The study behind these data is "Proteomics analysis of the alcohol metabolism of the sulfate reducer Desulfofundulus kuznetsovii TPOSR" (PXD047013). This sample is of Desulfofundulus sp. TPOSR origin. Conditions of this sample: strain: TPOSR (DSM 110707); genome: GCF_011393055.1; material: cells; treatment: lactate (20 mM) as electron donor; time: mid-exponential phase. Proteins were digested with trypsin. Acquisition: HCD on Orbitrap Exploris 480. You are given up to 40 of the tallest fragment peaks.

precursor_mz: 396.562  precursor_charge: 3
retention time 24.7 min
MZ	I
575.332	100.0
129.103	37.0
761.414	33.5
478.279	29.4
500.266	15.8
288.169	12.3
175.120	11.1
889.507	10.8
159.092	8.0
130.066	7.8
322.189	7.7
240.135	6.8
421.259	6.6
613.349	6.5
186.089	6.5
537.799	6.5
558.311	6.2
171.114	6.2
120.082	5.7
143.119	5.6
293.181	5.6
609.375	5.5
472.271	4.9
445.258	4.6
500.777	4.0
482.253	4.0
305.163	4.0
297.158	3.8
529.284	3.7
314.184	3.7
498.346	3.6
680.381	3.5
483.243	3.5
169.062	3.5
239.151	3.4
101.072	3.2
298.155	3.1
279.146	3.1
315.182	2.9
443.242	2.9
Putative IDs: {"LGQKWPGVFR": "very strong"}
Elemental formula: C57H86N16O12; Monoisotopic mass: 1186.6611 Da; Intensity explained: 76%; Bonds covered: 9 of 9; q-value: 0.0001; Neutral mass: 1186.664 Da
Identified fragments: 101.07: imm Q | 120.08: imm F | 143.12: a2 | 159.09: imm W | 171.11: b2 | 175.12: y1 | 186.09: internal GQ | 288.17: y5²⁺ | 305.16: y2-NH3 | 314.18: internal GQK | 315.18: internal KW | 322.19: y2 | 421.26: y3 | 443.24: internal QKW | 445.26: y7²⁺ | 478.28: y4 | 500.27: internal GQKW | 500.78: y8-NH3²⁺ | 529.28: y9-NH3²⁺ | 537.80: y9²⁺ | 558.31: y5-NH3 | 575.33: y5 | 613.35: b5 | 761.41: y6 | 889.51: y7